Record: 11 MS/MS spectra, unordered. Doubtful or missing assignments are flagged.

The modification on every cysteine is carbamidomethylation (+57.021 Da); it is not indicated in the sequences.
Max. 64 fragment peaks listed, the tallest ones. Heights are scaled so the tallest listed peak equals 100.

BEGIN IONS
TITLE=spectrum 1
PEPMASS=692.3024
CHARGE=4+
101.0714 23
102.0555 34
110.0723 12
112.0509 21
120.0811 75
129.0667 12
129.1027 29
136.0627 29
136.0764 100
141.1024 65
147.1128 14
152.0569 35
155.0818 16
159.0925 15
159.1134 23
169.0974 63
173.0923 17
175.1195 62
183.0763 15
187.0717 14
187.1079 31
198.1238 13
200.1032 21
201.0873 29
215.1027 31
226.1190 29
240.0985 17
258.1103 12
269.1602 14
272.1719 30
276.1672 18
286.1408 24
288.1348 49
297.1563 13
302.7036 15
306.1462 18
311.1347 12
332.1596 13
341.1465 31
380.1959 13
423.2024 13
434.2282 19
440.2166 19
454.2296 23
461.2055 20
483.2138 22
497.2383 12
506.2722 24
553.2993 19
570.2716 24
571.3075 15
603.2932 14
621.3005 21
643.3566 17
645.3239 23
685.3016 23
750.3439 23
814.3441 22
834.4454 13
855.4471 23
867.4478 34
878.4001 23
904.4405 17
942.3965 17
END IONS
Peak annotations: none
Assignment: unassigned

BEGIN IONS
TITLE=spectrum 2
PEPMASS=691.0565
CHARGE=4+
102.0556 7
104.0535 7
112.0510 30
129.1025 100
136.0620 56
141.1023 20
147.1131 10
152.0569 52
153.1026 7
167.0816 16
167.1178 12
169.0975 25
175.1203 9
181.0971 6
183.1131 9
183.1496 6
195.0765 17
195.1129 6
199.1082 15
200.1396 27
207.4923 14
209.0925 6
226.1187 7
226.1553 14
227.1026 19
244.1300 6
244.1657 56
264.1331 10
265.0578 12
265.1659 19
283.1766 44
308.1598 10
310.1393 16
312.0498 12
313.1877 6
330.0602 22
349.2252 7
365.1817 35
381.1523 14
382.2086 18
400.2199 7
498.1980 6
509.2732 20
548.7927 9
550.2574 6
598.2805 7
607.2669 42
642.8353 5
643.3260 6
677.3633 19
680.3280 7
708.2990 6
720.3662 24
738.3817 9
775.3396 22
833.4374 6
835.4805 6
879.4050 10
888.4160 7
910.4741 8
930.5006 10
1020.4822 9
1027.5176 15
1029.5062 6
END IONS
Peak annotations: none
Assignment: none found

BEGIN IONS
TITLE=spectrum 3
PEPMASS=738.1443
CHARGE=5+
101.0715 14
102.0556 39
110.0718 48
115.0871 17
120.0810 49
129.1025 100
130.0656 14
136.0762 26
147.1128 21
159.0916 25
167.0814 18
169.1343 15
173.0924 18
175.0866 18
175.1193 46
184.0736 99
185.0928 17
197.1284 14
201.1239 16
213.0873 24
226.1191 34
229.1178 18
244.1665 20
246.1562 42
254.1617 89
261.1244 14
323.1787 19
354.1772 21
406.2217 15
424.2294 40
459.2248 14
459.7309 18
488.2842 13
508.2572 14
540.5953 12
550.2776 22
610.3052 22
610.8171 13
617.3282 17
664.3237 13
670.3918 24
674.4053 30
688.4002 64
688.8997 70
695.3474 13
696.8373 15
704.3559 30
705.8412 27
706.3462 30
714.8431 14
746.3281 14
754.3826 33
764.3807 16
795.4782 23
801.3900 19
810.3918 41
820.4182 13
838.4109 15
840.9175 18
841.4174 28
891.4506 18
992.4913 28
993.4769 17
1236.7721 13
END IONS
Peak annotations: none
Assignment: unidentified

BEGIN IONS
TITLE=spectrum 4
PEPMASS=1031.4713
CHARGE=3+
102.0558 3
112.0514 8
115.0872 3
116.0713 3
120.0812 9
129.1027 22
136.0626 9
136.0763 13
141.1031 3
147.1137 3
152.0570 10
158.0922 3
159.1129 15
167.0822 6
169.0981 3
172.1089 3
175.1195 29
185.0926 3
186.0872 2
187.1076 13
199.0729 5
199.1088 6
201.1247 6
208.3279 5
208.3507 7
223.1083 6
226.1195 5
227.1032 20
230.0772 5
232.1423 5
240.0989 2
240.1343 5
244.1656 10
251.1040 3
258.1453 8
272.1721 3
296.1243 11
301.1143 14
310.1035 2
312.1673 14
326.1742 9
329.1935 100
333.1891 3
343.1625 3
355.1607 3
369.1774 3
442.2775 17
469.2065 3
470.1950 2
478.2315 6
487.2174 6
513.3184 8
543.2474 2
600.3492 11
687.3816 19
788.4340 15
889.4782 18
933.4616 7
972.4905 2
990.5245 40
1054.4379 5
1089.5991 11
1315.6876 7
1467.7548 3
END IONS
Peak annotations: none
Assignment: no reliable match

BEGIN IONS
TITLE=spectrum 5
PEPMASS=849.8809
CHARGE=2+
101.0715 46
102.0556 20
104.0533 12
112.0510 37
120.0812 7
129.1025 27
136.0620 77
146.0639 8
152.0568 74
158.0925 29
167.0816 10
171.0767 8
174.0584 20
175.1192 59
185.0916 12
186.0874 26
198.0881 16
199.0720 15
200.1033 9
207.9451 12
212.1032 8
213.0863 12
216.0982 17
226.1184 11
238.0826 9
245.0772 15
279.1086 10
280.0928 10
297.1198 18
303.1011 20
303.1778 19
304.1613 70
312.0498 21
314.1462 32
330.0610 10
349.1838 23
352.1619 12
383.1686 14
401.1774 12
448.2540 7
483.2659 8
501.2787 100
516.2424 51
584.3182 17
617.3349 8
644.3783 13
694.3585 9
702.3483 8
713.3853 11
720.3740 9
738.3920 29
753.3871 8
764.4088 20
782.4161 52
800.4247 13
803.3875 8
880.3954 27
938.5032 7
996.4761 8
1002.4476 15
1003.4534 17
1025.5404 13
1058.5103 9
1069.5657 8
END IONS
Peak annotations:
- 175.1192: y1 +R
- 303.1778: y2 +Q
- 501.2787: y4 +PT
- 880.3954: y7 +PTT[Phospho]
- 186.0874: b2 +NA
- 314.1462: b3 +Q
- 401.1774: b4 +S
- 483.2659: y4-H2O
- 584.3182: y5-H3PO4
- 782.4161: y7-H3PO4
- 448.2540: y8-H3PO4++
- 1069.5657: y10-H3PO4
- 297.1198: b3-NH3
- 383.1686: b4-H2O
- 158.0925: a2
- 101.0715: Q immonium
- 104.0533: M immonium
Assignment: NAQSMSSLPTT[Phospho]PTQR [good] / NAQSMSSLPT[Phospho]TPTQR [speculative]
These differ only in where the modification sits.
Mods: phosphorylation on T11; Mass error: +1.7 ppm

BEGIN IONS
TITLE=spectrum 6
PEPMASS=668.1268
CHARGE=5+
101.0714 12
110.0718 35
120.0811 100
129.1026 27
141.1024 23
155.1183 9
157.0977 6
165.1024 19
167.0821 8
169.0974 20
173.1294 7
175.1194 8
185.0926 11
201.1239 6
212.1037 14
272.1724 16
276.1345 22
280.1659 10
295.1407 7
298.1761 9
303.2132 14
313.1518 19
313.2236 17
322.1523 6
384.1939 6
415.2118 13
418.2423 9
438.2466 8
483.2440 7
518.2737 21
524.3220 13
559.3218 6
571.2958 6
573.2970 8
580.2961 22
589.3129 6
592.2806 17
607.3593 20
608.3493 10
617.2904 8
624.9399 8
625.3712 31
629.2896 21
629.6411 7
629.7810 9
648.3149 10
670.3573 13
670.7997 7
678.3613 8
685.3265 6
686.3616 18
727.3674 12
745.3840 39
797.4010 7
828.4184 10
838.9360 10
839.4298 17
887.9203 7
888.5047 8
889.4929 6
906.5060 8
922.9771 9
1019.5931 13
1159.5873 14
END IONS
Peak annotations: none
Assignment: no confident match

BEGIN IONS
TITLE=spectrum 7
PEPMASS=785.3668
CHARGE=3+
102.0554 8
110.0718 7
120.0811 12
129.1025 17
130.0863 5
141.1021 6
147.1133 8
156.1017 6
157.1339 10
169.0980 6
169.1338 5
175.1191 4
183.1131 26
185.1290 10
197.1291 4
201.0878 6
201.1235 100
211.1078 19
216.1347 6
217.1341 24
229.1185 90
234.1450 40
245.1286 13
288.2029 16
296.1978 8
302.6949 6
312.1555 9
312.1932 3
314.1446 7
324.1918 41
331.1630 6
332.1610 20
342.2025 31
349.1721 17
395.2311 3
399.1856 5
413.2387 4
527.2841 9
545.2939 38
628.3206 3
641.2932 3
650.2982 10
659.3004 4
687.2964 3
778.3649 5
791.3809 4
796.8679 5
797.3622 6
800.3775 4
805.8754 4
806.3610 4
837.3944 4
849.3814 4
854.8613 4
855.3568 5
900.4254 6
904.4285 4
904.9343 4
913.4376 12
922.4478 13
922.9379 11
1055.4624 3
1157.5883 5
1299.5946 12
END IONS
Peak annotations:
- 147.1133: y1 +K
- 234.1450: y2 +S
- 349.1721: y3 +D
- 545.2939: y5 +PV
- 229.1185: b2 +EV
- 342.2025: b3 +L
- 413.2387: b4 +A
- 129.1025: y1-H2O
- 130.0863: y1-NH3
- 216.1347: y2-H2O
- 331.1630: y3-H2O
- 527.2841: y5-H2O
- 1157.5883: y11-H3PO4
- 800.3775: y15-H3PO4++
- 922.4478: y17-H3PO4++
- 211.1078: b2-H2O
- 324.1918: b3-H2O
- 395.2311: b4-H2O
- 904.9343: b17-H3PO4++
- 102.0554: a1
- 201.1235: a2
- 141.1021: internal AP-CO
- 157.1339: internal LA-CO
- 169.0980: internal AP
- 169.1338: internal PV-CO
- 185.1290: internal LA
- 197.1291: internal PV
- 217.1341: internal PF-CO
- 245.1286: internal PF
- 312.1555: internal PVD
- 314.1446: internal PFS-H2O
- 332.1610: internal PFS
- 399.1856: internal PVDS
- 687.2964: internal PFSMSH
- 110.0718: H immonium
- 120.0811: F immonium
- 922.9379: y17-H3PO4++ M+1
Assignment: EVLAPFSMSHTNGRTT[Phospho]PVDSK [fair] / EVLAPFSMSHTNGRT[Phospho]TPVDSK [speculative] / EVLAPFSMSHT[Phospho]NGRTTPVDSK [speculative]
These differ only in where the modification sits.

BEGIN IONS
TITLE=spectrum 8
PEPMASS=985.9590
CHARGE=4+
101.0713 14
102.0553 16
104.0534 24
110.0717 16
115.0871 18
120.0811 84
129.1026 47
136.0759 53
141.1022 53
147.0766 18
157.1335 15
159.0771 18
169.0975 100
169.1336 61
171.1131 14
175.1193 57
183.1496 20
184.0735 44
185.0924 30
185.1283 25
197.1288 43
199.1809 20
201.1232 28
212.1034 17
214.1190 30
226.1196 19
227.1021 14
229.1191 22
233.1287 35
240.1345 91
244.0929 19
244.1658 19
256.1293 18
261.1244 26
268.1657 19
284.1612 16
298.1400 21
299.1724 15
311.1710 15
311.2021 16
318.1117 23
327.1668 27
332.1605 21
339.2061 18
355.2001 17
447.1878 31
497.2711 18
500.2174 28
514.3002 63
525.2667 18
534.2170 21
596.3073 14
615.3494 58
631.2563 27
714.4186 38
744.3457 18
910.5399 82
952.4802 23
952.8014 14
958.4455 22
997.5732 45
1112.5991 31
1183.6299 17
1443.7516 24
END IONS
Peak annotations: none
Assignment: no peptide assigned

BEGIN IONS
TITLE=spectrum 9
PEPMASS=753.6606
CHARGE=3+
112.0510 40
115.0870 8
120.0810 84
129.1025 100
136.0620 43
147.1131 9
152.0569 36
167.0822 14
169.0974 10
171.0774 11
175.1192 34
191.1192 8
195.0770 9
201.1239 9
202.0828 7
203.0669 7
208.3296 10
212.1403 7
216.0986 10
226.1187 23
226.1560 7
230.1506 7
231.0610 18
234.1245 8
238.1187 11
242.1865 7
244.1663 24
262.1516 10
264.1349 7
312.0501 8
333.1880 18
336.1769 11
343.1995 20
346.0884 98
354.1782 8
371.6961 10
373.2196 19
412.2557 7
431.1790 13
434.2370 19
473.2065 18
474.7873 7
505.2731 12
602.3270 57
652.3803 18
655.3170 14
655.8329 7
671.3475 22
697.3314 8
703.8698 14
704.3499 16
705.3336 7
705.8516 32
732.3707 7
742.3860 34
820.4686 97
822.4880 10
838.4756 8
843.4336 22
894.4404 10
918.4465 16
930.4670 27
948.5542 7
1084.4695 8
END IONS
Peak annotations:
- 175.1192: y1 +R
- 262.1516: y2 +S
- 333.1880: y3 +A
- 434.2370: y4 +T
- 505.2731: y5 +A
- 602.3270: y6 +P
- 230.1506: b2 +KT
- 1084.4695: b10
- 671.3475: y7-H3PO4
- 336.1769: y7-H3PO4++
- 742.3860: y8-H3PO4
- 371.6961: y8-H3PO4++
- 843.4336: y9-H3PO4
- 930.4670: y10-H3PO4
- 212.1403: b2-H2O
- 412.2557: b4-H3PO4
- 120.0810: F immonium
Assignment: KTS[Phospho]ISANTSNFSTAS[Phospho]PATASR [speculative] / KTSIS[Phospho]ANTSNFSTAS[Phospho]PATASR [speculative] / KTSISANTS[Phospho]NFSTAS[Phospho]PATASR [speculative] / KTSISANT[Phospho]SNFSTAS[Phospho]PATASR [speculative]
These differ only in where the modification sits.

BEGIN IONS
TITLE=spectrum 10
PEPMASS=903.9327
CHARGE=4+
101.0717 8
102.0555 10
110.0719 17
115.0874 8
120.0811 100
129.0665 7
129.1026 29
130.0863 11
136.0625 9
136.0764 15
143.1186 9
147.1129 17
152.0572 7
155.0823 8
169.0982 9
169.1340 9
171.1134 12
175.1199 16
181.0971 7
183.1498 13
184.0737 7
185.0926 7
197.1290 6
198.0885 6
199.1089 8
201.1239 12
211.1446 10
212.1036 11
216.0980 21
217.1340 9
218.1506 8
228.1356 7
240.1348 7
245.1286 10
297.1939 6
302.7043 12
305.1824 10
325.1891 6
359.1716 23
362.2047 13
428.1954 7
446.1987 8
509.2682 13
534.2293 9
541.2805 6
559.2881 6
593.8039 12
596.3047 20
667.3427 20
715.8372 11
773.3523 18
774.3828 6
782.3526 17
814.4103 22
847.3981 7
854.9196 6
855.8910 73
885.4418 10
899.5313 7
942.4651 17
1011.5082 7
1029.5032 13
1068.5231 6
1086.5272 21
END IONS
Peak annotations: none
Assignment: unidentified

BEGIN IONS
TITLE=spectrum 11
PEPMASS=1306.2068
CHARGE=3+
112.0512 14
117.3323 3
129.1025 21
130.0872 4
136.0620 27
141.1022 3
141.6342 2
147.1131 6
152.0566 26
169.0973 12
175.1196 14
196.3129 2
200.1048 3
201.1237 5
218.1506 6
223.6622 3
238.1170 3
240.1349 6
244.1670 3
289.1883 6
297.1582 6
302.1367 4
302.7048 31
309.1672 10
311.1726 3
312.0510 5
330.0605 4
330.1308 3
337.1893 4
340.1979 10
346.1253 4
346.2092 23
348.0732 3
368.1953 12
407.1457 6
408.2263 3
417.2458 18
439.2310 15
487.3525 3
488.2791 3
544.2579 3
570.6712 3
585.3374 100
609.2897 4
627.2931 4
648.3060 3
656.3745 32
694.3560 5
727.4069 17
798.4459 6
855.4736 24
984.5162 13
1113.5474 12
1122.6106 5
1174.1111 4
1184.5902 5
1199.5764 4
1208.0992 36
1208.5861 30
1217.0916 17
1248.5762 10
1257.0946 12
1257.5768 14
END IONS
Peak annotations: none
Assignment: none found

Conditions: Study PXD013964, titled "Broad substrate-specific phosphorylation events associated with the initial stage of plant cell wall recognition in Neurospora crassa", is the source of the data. The sample originates from Neurospora crassa. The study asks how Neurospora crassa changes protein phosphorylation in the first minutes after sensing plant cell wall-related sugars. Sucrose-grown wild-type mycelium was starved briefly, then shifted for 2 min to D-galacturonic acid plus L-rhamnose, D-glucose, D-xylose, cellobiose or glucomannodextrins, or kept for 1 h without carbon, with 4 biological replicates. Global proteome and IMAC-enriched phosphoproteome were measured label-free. Spectra were acquired on Q Exactive.